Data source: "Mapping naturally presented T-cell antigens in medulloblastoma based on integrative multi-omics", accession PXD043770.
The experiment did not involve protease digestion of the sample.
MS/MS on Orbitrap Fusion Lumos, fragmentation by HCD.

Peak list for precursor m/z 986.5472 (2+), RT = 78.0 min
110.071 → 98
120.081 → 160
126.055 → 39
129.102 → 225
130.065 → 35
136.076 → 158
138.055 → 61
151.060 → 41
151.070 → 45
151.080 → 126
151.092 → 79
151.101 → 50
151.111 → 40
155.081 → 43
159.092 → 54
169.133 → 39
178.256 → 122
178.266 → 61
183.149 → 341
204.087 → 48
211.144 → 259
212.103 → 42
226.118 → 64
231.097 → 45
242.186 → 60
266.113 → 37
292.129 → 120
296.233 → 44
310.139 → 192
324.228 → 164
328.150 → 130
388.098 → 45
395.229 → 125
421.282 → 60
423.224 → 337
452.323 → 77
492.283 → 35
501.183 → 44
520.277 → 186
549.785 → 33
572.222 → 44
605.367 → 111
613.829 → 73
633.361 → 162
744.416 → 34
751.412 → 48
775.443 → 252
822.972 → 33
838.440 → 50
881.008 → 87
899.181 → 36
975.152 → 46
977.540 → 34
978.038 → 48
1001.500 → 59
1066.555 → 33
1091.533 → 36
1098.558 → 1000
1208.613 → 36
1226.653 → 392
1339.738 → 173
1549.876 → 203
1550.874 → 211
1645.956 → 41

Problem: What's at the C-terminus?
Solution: D = aspartate.

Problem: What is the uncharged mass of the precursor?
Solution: Multiplying (m/z − 1.00728) by 2 gives a neutral mass of 1971.080 Da.

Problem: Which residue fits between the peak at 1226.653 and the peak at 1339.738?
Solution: Measured gap 113.085 versus residue mass 113.084: a match to leucine or isoleucine (L/I).

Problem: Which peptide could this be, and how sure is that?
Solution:
1) (pyro)-QTPLPLIKPYSGPRLPPD (almost certain, 99%)

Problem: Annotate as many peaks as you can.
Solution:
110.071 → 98 [none]
120.081 → 160 [none]
126.055 → 39 [none]
129.102 → 225 [none]
130.065 → 35 [none]
136.076 → 158 [imm Y]
138.055 → 61 [none]
151.060 → 41 [none]
151.070 → 45 [none]
151.080 → 126 [none]
151.092 → 79 [none]
151.101 → 50 [none]
151.111 → 40 [none]
155.081 → 43 [internal GP]
159.092 → 54 [none]
169.133 → 39 [none]
178.256 → 122 [none]
178.266 → 61 [none]
183.149 → 341 [internal PL-CO]
204.087 → 48 [none]
211.144 → 259 [internal PL]
212.103 → 42 [none]
226.118 → 64 [none]
231.097 → 45 [y2]
242.186 → 60 [internal IK]
266.113 → 37 [none]
292.129 → 120 [b3-H2O]
296.233 → 44 [none]
310.139 → 192 [b3]
324.228 → 164 [internal LPL]
328.150 → 130 [y3]
388.098 → 45 [none]
395.229 → 125 [a4]
421.282 → 60 [internal PLPL]
423.224 → 337 [b4]
452.323 → 77 [internal PLIK]
492.283 → 35 [a5]
501.183 → 44 [none]
520.277 → 186 [b5]
549.785 → 33 [y10^2]
572.222 → 44 [none]
605.367 → 111 [a6]
613.829 → 73 [y11^2]
633.361 → 162 [b6]
744.416 → 34 [none]
751.412 → 48 [y7]
775.443 → 252 [y14^2]
822.972 → 33 [b15^2]
838.440 → 50 [y8]
881.008 → 87 [none]
899.181 → 36 [none]
975.152 → 46 [none]
977.540 → 34 [p-H2O^2]
978.038 → 48 [p-NH3^2]
1001.500 → 59 [y9]
1066.555 → 33 [none]
1091.533 → 36 [none]
1098.558 → 1000 [y10]
1208.613 → 36 [none]
1226.653 → 392 [y11]
1339.738 → 173 [y12]
1549.876 → 203 [y14]
1550.874 → 211 [y14+i]
1645.956 → 41 [none]